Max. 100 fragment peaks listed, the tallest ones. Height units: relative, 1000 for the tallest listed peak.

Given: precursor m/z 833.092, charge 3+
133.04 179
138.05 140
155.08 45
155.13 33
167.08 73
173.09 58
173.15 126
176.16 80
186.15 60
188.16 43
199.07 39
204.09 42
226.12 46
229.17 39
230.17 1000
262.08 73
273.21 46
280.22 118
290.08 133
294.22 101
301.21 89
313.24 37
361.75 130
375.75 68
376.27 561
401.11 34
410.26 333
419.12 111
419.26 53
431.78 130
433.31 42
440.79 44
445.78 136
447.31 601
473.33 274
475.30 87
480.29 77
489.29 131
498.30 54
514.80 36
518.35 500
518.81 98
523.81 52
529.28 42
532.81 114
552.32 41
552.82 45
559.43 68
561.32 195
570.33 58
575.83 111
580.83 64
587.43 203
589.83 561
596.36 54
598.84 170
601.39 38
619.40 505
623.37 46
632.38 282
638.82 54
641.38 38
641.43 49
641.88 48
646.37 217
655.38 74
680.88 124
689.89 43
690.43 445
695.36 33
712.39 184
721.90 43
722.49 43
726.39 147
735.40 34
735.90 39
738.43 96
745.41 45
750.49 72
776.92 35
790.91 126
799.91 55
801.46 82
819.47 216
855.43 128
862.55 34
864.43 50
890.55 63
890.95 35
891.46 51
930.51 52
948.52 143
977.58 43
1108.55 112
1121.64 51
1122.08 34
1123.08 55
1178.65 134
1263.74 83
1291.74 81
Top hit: [+229.1629]-K[+229.1629]YS[+79.9663]ASSGGLC[+57.0215]EEATAAK[+229.1629], probability 95%
Mods: a TMT 6/10/11-plex tag on the N-terminus, a TMT 6/10/11-plex tag on K1, phosphorylation on S3, carbamidomethylation on C10 and a TMT 6/10/11-plex tag on K17
Molecular formula: C95[13C]12H177N23[15N]3O37PS
Theoretical neutral mass: 2496.2540 Da
Explained intensity: 65%
Source protein: Mediator of RNA polymerase II transcription subunit 13 (MED13, Q9UHV7)
Observed mass: 2496.254 Da
Peak labels: 230.17 [tag ion]; 447.31 [y2]; 376.27 [y1]; 589.83 [b8-98^2]; 619.40 [y4]; 518.35 [y3]; 690.43 [y5]; 410.26 [b3-98^2]; 646.37 [b9-98^2]; 819.47 [y6]; 587.43 [b1]; 561.32 [b7-98^2]; 133.04 [imm C(cam)]; 726.39 [b10-98^2]; 948.52 [y7]; 445.78 [b4-98^2]; 1178.65 [b8-98]; 290.08 [int C[+57.0215]E]; 489.29 [b5-98^2]; 855.43 [b12-98^2]; 532.81 [b6-98^2]; 1108.55 [y8]; 419.12 [int C[+57.0215]EE]; 294.22 [b1^2]; 801.46 [y6-18]; 1291.74 [b9-98]; 262.08 [int C[+57.0215]E-28]; 750.49 [b2]; 375.75 [b2^2]; 559.43 [a1]; 890.55 [b4-98]; 173.09 [int AT]; 638.82 [b8^2]; 930.51 [y7-18]; 1121.64 [b7-98]; 891.46 [b13-98^2 iso1]; 155.08 [int AT-18]; 722.49 [a2]; 977.58 [b5-98]; 529.28 [b5-18^2]; 601.39 [y4-18]; 890.95 [b13-98^2]; 401.11 [int C[+57.0215]EE-18]; 695.36 [b9^2]

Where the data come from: Sample species: Homo sapiens. Protease for the digest: trypsin. The instrument used was Q Exactive.